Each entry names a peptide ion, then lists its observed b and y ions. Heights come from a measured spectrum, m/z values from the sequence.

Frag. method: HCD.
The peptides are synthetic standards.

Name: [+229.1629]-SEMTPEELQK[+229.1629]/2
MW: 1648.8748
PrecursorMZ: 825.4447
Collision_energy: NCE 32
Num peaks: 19
317.202 180 b1
376.276 430 y1
446.245 509 b2
486.782 50 y6²⁺
504.334 290 y2
537.306 20 y7²⁺
577.285 460 b3
617.418 240 y3
678.333 809 b4
746.461 180 y4
875.504 50 y5
904.428 170 b6
972.556 999 y6
1033.471 320 b7
1073.604 250 y7
1146.555 170 b8
1204.645 210 y8
1274.614 160 b9
1333.687 110 y9

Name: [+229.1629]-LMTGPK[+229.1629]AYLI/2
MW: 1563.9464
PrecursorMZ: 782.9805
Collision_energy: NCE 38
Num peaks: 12
343.254 430 b1
474.295 240 b2
543.841 250 b6²⁺
575.342 130 b3
579.359 330 b7²⁺
632.364 110 b4
660.891 999 b8²⁺
717.433 330 b9²⁺
933.597 110 y6
990.619 170 y7
1091.666 140 y8
1222.707 170 y9

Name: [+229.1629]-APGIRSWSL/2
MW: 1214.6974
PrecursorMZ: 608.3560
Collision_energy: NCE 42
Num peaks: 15
132.102 130 y1
219.134 200 y2
301.207 999 b1
362.737 330 b5²⁺
406.253 100 b6²⁺
455.282 480 b3
458.256 30 y8²⁺
499.293 60 b7²⁺
542.809 110 b8²⁺
568.366 300 b4
648.346 70 y5
761.430 20 y6
818.452 60 y7
915.505 639 y8
997.578 20 b7

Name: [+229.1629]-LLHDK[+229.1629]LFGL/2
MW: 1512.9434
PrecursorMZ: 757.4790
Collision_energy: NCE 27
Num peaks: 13
343.254 569 b1
456.338 529 b2
533.345 360 b5²⁺
586.355 120 y8²⁺
589.887 629 b6²⁺
593.397 170 b3
663.421 999 b7²⁺
691.932 400 b8²⁺
708.424 729 b4
806.534 669 y5
921.561 280 y6
1058.620 340 y7
1171.704 270 y8

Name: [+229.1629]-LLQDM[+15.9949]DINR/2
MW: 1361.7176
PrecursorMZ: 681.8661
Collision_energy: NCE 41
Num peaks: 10
175.119 779 y1
289.162 130 y2
343.254 839 b1
402.246 999 y3
456.338 500 b2
517.273 180 y4
584.397 270 b3
664.308 20 y5
699.424 579 b4
961.486 50 b6

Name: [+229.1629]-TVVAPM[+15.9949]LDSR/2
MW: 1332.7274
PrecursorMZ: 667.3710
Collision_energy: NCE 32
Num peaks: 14
175.119 80 y1
262.151 999 y2
331.218 150 b1
377.178 20 y3
430.286 170 b2
490.262 20 y4
529.355 230 b3
734.350 30 y6
805.387 40 y7
844.480 30 b6
904.456 40 y8
957.564 10 b7
1003.524 40 y9
1072.591 130 b8

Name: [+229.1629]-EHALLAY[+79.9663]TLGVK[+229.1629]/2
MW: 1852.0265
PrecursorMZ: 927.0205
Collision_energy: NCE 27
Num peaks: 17
359.213 340 b1
376.276 999 y1
475.344 150 y2
496.272 300 b2
532.366 340 y3
567.309 440 b3
680.393 470 b4
747.918 120 y11²⁺
793.477 490 b5
864.514 320 b6
1060.564 420 y7
1173.648 410 y8
1286.732 300 y9
1321.675 220 b9
1357.769 130 y10
1477.765 300 b11
1494.828 140 y11

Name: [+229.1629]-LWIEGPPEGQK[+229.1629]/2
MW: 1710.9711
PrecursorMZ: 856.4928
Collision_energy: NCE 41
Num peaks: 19
343.254 999 b1
376.276 410 y1
394.229 20 y5²⁺
442.756 20 y6²⁺
504.334 80 y2
529.334 699 b2
561.356 300 y3
642.418 200 b3
690.398 80 y4
771.460 190 b4
787.451 250 y5
828.482 120 b5
884.504 240 y6
925.534 20 b6
941.525 200 y7
1070.568 60 y8
1151.630 10 b8
1183.652 30 y9
1369.731 20 y10

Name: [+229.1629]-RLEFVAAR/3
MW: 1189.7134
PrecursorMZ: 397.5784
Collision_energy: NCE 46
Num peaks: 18
159.100 20 y3²⁺
175.119 999 y1
193.639 290 b1²⁺
246.156 150 y2
250.181 30 b2²⁺
314.703 689 b3²⁺
317.193 450 y3
386.271 70 b1
388.237 130 b4²⁺
416.262 260 y4
437.771 50 b5²⁺
473.290 40 b6²⁺
499.355 20 b2
563.330 140 y5
628.398 130 b3
692.373 60 y6
775.466 60 b4
805.457 40 y7

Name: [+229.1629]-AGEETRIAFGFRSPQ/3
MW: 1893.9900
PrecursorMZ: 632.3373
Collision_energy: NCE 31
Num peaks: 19
120.081 50 imm F
147.076 220 y1
244.129 270 y2
301.207 60 b1
331.161 40 y3
419.714 50 y7²⁺
437.235 200 b6²⁺
455.233 60 y8²⁺
487.262 140 y4
602.830 50 b9²⁺
616.314 549 b4
631.341 50 b10²⁺
640.349 999 y11²⁺
691.352 150 y6
704.870 120 y12²⁺
797.902 110 y14²⁺
838.421 110 y7
909.458 90 y8
1022.542 60 y9

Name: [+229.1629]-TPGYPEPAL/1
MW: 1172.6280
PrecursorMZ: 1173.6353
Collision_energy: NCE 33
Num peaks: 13
203.139 50 y2
300.192 789 y3
331.218 789 b1
429.234 30 y4
485.292 320 b3
526.287 340 y5
648.355 999 b4
689.350 100 y6
745.408 80 b5
843.425 549 y8
874.451 460 b6
971.504 30 b7
1042.541 70 b8